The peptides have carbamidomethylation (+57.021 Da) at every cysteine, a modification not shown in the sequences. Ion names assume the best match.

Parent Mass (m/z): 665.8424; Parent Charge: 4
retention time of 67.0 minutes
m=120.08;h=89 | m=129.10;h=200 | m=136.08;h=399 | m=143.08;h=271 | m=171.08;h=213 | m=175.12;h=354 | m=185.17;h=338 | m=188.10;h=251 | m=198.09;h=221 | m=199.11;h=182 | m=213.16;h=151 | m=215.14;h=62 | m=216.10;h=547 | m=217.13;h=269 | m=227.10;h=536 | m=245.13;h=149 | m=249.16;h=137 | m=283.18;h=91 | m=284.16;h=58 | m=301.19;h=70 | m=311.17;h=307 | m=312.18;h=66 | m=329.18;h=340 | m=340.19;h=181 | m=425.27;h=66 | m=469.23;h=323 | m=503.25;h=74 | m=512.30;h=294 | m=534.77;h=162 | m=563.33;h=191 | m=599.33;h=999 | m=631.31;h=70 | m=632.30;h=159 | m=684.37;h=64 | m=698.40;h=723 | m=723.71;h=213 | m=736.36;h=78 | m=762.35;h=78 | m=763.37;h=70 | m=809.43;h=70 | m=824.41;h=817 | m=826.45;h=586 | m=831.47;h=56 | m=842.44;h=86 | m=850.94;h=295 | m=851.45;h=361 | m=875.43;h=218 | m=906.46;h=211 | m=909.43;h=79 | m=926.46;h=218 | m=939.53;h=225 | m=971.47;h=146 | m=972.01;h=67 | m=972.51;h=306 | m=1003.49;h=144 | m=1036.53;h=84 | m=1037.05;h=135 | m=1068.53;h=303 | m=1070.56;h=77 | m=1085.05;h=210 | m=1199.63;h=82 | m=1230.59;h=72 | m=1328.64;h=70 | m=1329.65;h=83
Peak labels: 175.12: y1, 312.18: y2, 425.27: y3, 512.30: y4, 599.33: y5, 698.40: y6, 826.45: y7, 939.53: y8, 1070.56: y9, 1199.63: y10, 1328.64: y11, 850.94: y14++, 972.01: y16++, 1036.53: y17++, 1085.05: y18++, 723.71: y18+++, 216.10: b2, 329.18: b3, 809.43: y7-NH3, 842.44: y14-NH3++, 906.46: y15-H2O++, 198.09: b2-H2O, 311.17: b3-H2O, 909.43: b15-NH3++, 188.10: a2, 301.19: a3, 199.11: internal-PE-CO, 215.14: internal-TL, 217.13: internal-PF-CO, 227.10: internal-PE, 245.13: internal-PF, 340.19: internal-PEI, 469.23: internal-PEIE, 503.25: internal-LYPE, 631.31: internal-PFKEE, 762.35: internal-PFKEEM, 120.08: immonium F, 136.08: immonium Y, 851.45: y14++ isotope, 1329.65: y11 isotope
Candidate: NTLYPEIEPFKEEMLQVSSLHR
ID confidence: 99%
Modifications: none
Formula: C119H186N30O37S
Monoisotopic mass: 2659.3316 Da
Precursor mass error: +3.3 ppm
Bond coverage: 17 of 21
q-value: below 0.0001
Taxon: Brucella abortus
Measured neutral mass: 2659.340 Da

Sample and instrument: Source species: Brucella abortus. Brucella abortus was exposed for 3 h to seven single stresses (serum, nutrient starvation, acid/heat/salt/osmotic, peroxide/nitric oxide, oxygen deficiency, iron limitation, polymyxin B) and a combined multi-stress, then compared with a control grown in tryptic soy broth. Label-free proteomics quantified the proteome changes, with two biological and two technical replicates per condition. Proteins were subjected to digestion with trypsin. Spectra were acquired on Q Exactive.